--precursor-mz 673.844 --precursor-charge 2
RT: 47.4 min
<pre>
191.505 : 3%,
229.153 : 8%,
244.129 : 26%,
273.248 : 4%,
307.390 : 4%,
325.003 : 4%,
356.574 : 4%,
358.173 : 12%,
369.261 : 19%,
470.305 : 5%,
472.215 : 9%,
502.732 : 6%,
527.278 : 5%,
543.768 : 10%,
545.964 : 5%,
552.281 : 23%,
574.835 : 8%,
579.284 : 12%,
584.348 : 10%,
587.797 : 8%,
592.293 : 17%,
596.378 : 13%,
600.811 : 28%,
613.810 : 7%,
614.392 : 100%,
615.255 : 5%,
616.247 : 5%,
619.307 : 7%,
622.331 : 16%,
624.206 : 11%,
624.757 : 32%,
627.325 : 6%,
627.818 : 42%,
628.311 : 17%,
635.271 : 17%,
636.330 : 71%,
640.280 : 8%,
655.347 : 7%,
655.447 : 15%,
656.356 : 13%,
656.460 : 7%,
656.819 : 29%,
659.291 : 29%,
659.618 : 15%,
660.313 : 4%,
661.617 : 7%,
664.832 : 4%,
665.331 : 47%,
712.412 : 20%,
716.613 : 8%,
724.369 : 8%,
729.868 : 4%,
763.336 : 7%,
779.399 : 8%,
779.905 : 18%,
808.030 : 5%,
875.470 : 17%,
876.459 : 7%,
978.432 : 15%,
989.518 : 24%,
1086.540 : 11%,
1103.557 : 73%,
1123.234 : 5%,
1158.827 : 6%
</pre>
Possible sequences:
1. RVITNQYNNPAG, probability 99%
Modifications: none; Share of listed intensity explained: 51%; Bonds covered: 9 of 11; Protein match: PDZ and LIM domain protein 1 (PDLIM1, O00151); Protein positions: 138-149; Species: Homo sapiens; Order not shown by the fragments: R1-I3
What each peak is:
<pre>
191.505 : 3% = n/a,
229.153 : 8% = n/a,
244.129 : 26% = y3,
273.248 : 4% = n/a,
307.390 : 4% = n/a,
325.003 : 4% = n/a,
356.574 : 4% = n/a,
358.173 : 12% = y4,
369.261 : 19% = b3,
470.305 : 5% = b4,
472.215 : 9% = y5,
502.732 : 6% = n/a,
527.278 : 5% = n/a,
543.768 : 10% = b9-NH3 2+,
545.964 : 5% = n/a,
552.281 : 23% = b9 2+,
574.835 : 8% = n/a,
579.284 : 12% = n/a,
584.348 : 10% = b5,
587.797 : 8% = n/a,
592.293 : 17% = b10-NH3 2+,
596.378 : 13% = n/a,
600.811 : 28% = b10 2+,
613.810 : 7% = n/a,
614.392 : 100% = n/a,
615.255 : 5% = n/a,
616.247 : 5% = n/a,
619.307 : 7% = n/a,
622.331 : 16% = n/a,
624.206 : 11% = n/a,
624.757 : 32% = n/a,
627.325 : 6% = b11-H2O 2+,
627.818 : 42% = b11-NH3 2+,
628.311 : 17% = n/a,
635.271 : 17% = y6,
636.330 : 71% = b11 2+,
640.280 : 8% = n/a,
655.347 : 7% = n/a,
655.447 : 15% = n/a,
656.356 : 13% = n/a,
656.460 : 7% = n/a,
656.819 : 29% = n/a,
659.291 : 29% = n/a,
659.618 : 15% = n/a,
660.313 : 4% = n/a,
661.617 : 7% = n/a,
664.832 : 4% = precursor-H2O 2+,
665.331 : 47% = precursor-NH3 2+,
712.412 : 20% = b6,
716.613 : 8% = n/a,
724.369 : 8% = n/a,
729.868 : 4% = n/a,
763.336 : 7% = y7,
779.399 : 8% = n/a,
779.905 : 18% = n/a,
808.030 : 5% = n/a,
875.470 : 17% = b7,
876.459 : 7% = n/a,
978.432 : 15% = y9,
989.518 : 24% = b8,
1086.540 : 11% = b9-NH3,
1103.557 : 73% = b9,
1123.234 : 5% = n/a,
1158.827 : 6% = n/a
</pre>

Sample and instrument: This sample is of Homo sapiens origin. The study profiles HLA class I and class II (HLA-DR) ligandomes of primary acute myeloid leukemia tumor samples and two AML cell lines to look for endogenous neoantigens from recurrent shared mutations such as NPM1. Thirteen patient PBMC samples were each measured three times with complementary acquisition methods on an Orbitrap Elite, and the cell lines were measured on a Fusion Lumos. The sample: material: peripheral blood mononuclear cells; clinical group: acute myeloid leukemia; extract: HLA-bound peptides (immunoprecipitation). Protease digestion: not performed. Fragmentation: CID.